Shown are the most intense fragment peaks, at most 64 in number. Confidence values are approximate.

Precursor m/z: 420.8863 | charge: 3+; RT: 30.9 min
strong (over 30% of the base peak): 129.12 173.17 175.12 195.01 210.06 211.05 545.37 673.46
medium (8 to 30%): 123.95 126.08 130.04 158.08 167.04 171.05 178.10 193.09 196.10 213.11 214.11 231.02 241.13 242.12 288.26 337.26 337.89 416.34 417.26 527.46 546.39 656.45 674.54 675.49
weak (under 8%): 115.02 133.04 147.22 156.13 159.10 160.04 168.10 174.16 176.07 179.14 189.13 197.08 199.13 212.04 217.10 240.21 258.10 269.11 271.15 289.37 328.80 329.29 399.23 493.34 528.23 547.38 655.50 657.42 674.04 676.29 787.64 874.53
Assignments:
y1-17	158.08
y1	175.12
b2-18	241.13
y2	288.26
y5(2+)	337.26
y3	416.34
y4	545.37
y4 isotope	546.39
y5-17	656.45
y5-17 isotope	657.42
y5	673.46
Match: EEESLKEQLR (99%)
Precursor mass error: +1.0 ppm | Matched intensity: 28% | Backbone bonds with an ion: 5 of 9 | Observed mass: 1259.637 Da | Order not fixed by the main ion series: E1-L5

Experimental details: Peptides were produced with trypsin as the protease. The technique used to fragment the peptides was HCD. Fragment tolerance: 0.5 m/z.